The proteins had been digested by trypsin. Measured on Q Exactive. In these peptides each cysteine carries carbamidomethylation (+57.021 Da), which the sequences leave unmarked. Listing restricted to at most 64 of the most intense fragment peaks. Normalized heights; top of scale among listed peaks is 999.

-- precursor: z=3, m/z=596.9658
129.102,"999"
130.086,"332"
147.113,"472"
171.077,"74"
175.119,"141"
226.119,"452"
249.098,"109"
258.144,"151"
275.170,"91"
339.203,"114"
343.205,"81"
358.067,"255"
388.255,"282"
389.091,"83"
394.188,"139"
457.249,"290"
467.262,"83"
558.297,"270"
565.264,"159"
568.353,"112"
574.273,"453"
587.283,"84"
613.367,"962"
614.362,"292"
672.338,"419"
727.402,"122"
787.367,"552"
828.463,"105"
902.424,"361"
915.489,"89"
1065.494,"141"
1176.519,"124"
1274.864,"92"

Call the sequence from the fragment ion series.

Precursor neutral mass is 1787.876 Da (m/z 596.9658, charge state 3+).

Stepping through the y ions from the C-terminus, beginning from water plus a proton (19.018):
y1 147.113: +128.095 = K
y2 275.170: +128.057 = Q
y3 388.255: +113.085 = L/I
y5 613.367: +225.112 = maybe P + Q; order not shown
y6 727.402: +114.035 = N
y7 828.463: +101.061 = T
y8 915.489: +87.026 = S
Whole peptide (MH+) minus the last y ion: 873.39 = a stretch that the mass alone does not identify

b ladder (N-terminus first), start = proton (1.007):
b(n) 343.205: +342.198 = maybe R + W; order not shown
b(n) 457.249: +114.044 = N
b(n) 558.297: +101.048 = T
b(n) 672.338: +114.041 = N
b(n) 787.367: +115.029 = D
b(n) 1176.519: +389.152 = a stretch that the mass alone does not identify

From b 787.367, y 915.489 and the neutral mass: 87.03 = S

The steps fix [gap 342.198]NTNDSSTN[gap 225.112]LQK, where a mass stands for residues that they leave open. Leu and Ile weigh the same, so both are written L.

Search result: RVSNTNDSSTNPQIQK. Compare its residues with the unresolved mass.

- RVS: calculated 342.202, observed 342.198
- PQ: calculated 225.111, observed 225.112
Total: 1787.876 Da calculated, 1787.876 Da from the precursor.

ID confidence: 0.99
Identified fragments:
129.10,y1-18
613.37,y5
787.37,b7
147.11,y1
226.12,int(PQ)
672.34,b6
130.09,y1-17
457.25,b4
388.26,y3
558.30,b5
258.14,y2-17
394.19,b7^2
1176.52,b11
727.40,y6
339.20,int(PQI)
828.46,y7
275.17,y2
915.49,y8
467.26,int(PQIQ)
343.21,b3